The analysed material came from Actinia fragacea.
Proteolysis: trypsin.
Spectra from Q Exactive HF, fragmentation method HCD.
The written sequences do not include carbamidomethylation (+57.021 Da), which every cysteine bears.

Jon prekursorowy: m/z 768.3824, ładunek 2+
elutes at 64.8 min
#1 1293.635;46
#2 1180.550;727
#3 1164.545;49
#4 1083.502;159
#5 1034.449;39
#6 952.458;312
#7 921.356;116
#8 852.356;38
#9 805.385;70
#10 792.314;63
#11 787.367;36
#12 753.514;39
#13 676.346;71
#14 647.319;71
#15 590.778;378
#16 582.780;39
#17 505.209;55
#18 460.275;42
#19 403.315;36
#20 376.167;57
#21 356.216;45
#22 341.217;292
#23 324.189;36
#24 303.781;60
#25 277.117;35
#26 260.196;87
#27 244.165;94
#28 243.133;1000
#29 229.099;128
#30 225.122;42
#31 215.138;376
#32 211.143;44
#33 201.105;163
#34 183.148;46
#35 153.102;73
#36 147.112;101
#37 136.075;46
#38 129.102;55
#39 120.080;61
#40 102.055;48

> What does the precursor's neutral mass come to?
In daltons, 1534.750, from (m/z − 1.00728) × 2.

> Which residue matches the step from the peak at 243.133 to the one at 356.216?
The separation is 113.083, consistent with leucine or isoleucine (L/I) at residue mass 113.084.

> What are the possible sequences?
LEIPMFESQ(deam)AEIK (high, 98%)

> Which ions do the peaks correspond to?
102.055 imm. E
120.080 imm. F
129.102 y1-H2O
147.112 y1
183.148 IP-CO internal
201.105 PM-CO internal
211.143 IP internal
215.138 a2
225.122 b2-H2O
229.099 PM internal
243.133 b2
260.196 y2
277.117 FE internal
356.216 b3
376.167 PMF internal
460.275 y4
505.209 PMFE internal
590.778 y10^2
647.319 y11^2
676.346 y6
805.385 y7
952.458 y8
1083.502 y9
1180.550 y10
1293.635 y11

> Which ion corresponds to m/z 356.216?
That's b3 at m/z 356.216, in other words the first 3 residues (LEI), charge 1+.